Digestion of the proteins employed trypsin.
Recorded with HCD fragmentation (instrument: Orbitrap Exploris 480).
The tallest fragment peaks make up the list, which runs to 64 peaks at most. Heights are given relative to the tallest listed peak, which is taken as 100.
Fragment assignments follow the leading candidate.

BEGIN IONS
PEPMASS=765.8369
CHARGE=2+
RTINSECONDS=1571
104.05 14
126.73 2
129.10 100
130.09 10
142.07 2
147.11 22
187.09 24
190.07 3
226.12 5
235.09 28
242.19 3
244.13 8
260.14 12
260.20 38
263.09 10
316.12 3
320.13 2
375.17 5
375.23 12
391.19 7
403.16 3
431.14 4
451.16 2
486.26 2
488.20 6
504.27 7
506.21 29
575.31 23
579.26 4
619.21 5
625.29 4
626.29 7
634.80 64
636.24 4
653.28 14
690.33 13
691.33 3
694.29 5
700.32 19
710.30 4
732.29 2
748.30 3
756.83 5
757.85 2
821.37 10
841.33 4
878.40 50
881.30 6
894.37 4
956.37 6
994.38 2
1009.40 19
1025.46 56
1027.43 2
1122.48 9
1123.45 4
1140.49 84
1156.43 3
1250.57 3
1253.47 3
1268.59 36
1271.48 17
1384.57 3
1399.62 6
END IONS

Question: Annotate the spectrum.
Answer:
* 147.11 = y1
* 260.20 = y2
* 375.23 = y3
* 504.27 = y4
* 575.31 = y5
* 690.33 = y6
* 821.37 = y7
* 878.40 = y8
* 1025.46 = y9
* 1140.49 = y10
* 1268.59 = y11
* 634.80 = y11++
* 1399.62 = y12
* 700.32 = y12++
* 263.09 = b2
* 506.21 = b4
* 653.28 = b5
* 710.30 = b6
* 956.37 = b8
* 1271.48 = b11
* 636.24 = b11++
* 1384.57 = b12
* 129.10 = y1-H2O
* 130.09 = y1-NH3
* 242.19 = y2-H2O
* 486.26 = y4-H2O
* 1122.48 = y10-H2O
* 1250.57 = y11-H2O
* 626.29 = y11-NH3++
* 488.20 = b4-H2O
* 1009.40 = b9-H2O
* 1253.47 = b11-H2O
* 235.09 = a2
* 625.29 = a5
* 756.83 = p-H2O++
* 244.13 = int. KD
* 260.14 = int. MK
* 316.12 = int. DAE
* 320.13 = int. DFG
* 375.17 = int. MKD
* 431.14 = int. DAED
* 451.16 = int. DFGM
* 104.05 = imm M

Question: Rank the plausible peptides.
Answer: {"MMKDFGMDAEDLK": "99%"}

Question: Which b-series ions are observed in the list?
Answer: b2, b4, b5, b6, b8, b11 and b12.

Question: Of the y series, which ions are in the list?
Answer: y1, y2, y3, y4, y5, y6, y7, y8, y9, y10, y11 and y12.